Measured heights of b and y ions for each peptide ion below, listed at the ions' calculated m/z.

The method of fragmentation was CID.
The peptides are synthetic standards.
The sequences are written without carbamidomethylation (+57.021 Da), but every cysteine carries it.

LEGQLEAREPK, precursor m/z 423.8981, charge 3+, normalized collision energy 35
147.113 / 3 (y1), 187.108 / 1 (y3++), 243.134 / 164 (b2)
244.166 / 124 (y2), 265.158 / 1 (y4++), 300.677 / 47 (y5++)
365.198 / 7 (y6++), 373.208 / 1 (y3), 428.214 / 3 (b4)
449.243 / 11 (b8++), 485.769 / 20 (y8++), 514.280 / 999 (y9++)
529.309 / 2 (y4), 541.298 / 4 (b5), 562.291 / 1 (b10++)
578.801 / 399 (y10++), 600.346 / 9 (y5), 670.341 / 8 (b6)
729.389 / 2 (y6), 741.378 / 1 (b7), 842.473 / 2 (y7)
897.479 / 1 (b8), 1026.521 / 1 (b9), 1027.553 / 1 (y9)

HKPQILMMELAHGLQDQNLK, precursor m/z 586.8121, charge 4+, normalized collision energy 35
182.111 / 1 (b3++), 239.818 / 3 (b6+++), 246.140 / 16 (b4++)
260.197 / 19 (y2), 266.161 / 34 (b2), 302.682 / 45 (b5++)
309.166 / 2 (y5++), 327.179 / 17 (b8+++), 351.521 / 21 (y9+++)
359.224 / 122 (b6++), 363.214 / 8 (b3), 370.193 / 6 (b9+++)
373.196 / 14 (y6++), 374.240 / 24 (y3), 375.200 / 6 (y10+++)
407.888 / 7 (b10+++), 424.744 / 101 (b7++), 429.738 / 27 (y7++)
431.567 / 20 (b11+++), 455.909 / 67 (y12+++), 458.248 / 19 (y8++)
477.253 / 145 (b12+++), 490.264 / 38 (b8++), 491.272 / 49 (b4)
496.260 / 162 (b13+++), 499.589 / 35 (y13+++), 502.298 / 133 (y4)
526.778 / 138 (y9++), 533.955 / 45 (b14+++), 543.269 / 60 (y14+++)
554.786 / 81 (b9++), 562.296 / 81 (y10++), 580.964 / 50 (y15+++)
604.357 / 81 (b5), 611.328 / 44 (b10++), 614.983 / 81 (b16+++)
617.325 / 50 (y5), 618.659 / 73 (y16+++), 618.838 / 73 (y11++)
646.846 / 93 (b11++), 657.669 / 18 (b17+++), 661.345 / 12 (y17+++)
683.360 / 155 (y12++), 693.696 / 37 (y18+++), 695.684 / 64 (b18+++)
715.376 / 53 (b12++), 717.441 / 52 (b6), 733.378 / 22 (b19+++)
736.394 / 68 (y19+++), 743.887 / 18 (b13++), 745.384 / 92 (y6)
748.880 / 636 (y13++), 800.429 / 60 (b14++), 814.400 / 999 (y14++)
848.481 / 21 (b7), 858.468 / 43 (y7), 864.458 / 47 (b15++)
870.942 / 324 (y15++), 915.489 / 179 (y8), 921.971 / 7 (b16++)
927.484 / 31 (y16++), 979.522 / 4 (b8), 986.001 / 12 (b17++)
991.514 / 1 (y17++), 1043.022 / 13 (b18++), 1052.548 / 44 (y9)
1108.564 / 1 (b9), 1123.585 / 15 (y10), 1221.648 / 4 (b10)
1236.670 / 3 (y11), 1292.685 / 1 (b11), 1496.753 / 1 (y13)

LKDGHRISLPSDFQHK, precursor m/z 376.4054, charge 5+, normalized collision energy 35
138.082 / 2 (y3+++), 142.589 / 2 (y2++), 147.113 / 37 (y1)
179.110 / 5 (b3++), 184.436 / 2 (b5+++), 187.104 / 4 (y4+++)
207.621 / 6 (b4++), 225.447 / 7 (y5+++), 236.470 / 16 (b6+++)
242.186 / 50 (b2), 254.457 / 13 (y6+++), 274.164 / 16 (b7+++)
276.150 / 41 (b5++), 280.153 / 847 (y4++), 284.172 / 54 (y2)
286.808 / 334 (y7+++), 303.175 / 150 (b8+++), 324.503 / 31 (y8+++)
337.666 / 35 (y5++), 340.870 / 201 (b9+++), 353.514 / 16 (y9+++)
354.201 / 62 (b6++), 357.213 / 210 (b3), 373.221 / 2 (b10+++)
381.182 / 34 (y6++), 391.208 / 6 (y10+++), 402.231 / 34 (b11+++)
410.743 / 45 (b7++), 412.230 / 61 (y3), 414.235 / 11 (b4)
429.709 / 999 (y7++), 440.574 / 459 (b12+++), 443.242 / 109 (y11+++)
454.259 / 292 (b8++), 488.928 / 26 (y12+++), 510.801 / 663 (b9++)
529.767 / 11 (y9++), 532.283 / 4 (b14+++), 546.278 / 25 (y14+++)
551.294 / 13 (b5), 559.299 / 49 (y4), 559.327 / 49 (b10++)
577.969 / 4 (b15+++), 586.309 / 6 (y10++), 602.844 / 50 (b11++)
660.357 / 47 (b12++), 664.359 / 30 (y11++), 674.326 / 33 (y5)
707.395 / 1 (b6), 732.889 / 1 (y12++), 733.891 / 2 (b13++)
761.358 / 27 (y6), 761.400 / 27 (y13++), 820.479 / 1 (b7)
858.410 / 3 (y7), 907.511 / 3 (b8)

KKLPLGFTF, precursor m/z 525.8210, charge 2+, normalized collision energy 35
166.086 / 88 (y1), 234.171 / 1 (b4++), 257.197 / 109 (b2)
267.134 / 462 (y2), 319.223 / 1 (b6++), 370.281 / 614 (b3)
392.758 / 46 (b7++), 414.202 / 35 (y3), 443.281 / 707 (b8++)
467.334 / 23 (b4), 471.224 / 33 (y4), 580.418 / 165 (b5)
584.308 / 30 (y5), 637.440 / 100 (b6), 681.361 / 999 (y6)
784.508 / 607 (b7), 794.445 / 399 (y7), 885.556 / 177 (b8)
922.540 / 257 (y8)

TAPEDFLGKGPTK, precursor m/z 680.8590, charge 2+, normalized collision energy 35
248.160 / 1 (y2), 270.145 / 1 (b3), 294.179 / 1 (y6++)
345.213 / 5 (y3), 399.187 / 2 (b4), 402.235 / 32 (y4)
424.255 / 1 (y8++), 480.245 / 1 (b9++), 481.769 / 7 (y9++)
514.214 / 6 (b5), 530.330 / 10 (y5), 546.290 / 5 (y10++)
557.282 / 1 (b11++), 587.351 / 39 (y6), 594.817 / 999 (y11++)
607.806 / 1 (b12++), 630.335 / 22 (y12++), 661.283 / 7 (b6)
700.435 / 16 (y7), 774.367 / 10 (b7), 831.388 / 3 (b8)
847.504 / 33 (y8), 959.483 / 11 (b9), 962.531 / 35 (y9)
1016.505 / 6 (b10), 1091.573 / 9 (y10), 1113.557 / 1 (b11)
1188.626 / 42 (y11), 1214.605 / 5 (b12)

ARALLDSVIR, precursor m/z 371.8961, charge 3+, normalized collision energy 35
114.576 / 1 (b2++), 144.605 / 4 (y2++), 175.119 / 45 (y1)
194.139 / 27 (y3++), 206.637 / 11 (b4++), 228.146 / 18 (b2)
237.655 / 181 (y4++), 263.179 / 290 (b5++), 288.203 / 999 (y2)
295.169 / 247 (y5++), 299.183 / 14 (b3), 320.692 / 264 (b6++)
351.711 / 32 (y6++), 364.208 / 155 (b7++), 387.271 / 143 (y3)
408.253 / 1 (y7++), 412.267 / 338 (b4), 413.743 / 351 (b8++)
443.771 / 12 (y8++), 470.285 / 27 (b9++), 474.303 / 210 (y4)
521.822 / 2 (y9++), 525.351 / 270 (b5), 589.330 / 152 (y5)
640.378 / 95 (b6), 702.414 / 3 (y6), 727.410 / 27 (b7)
826.478 / 3 (b8), 886.536 / 1 (y8)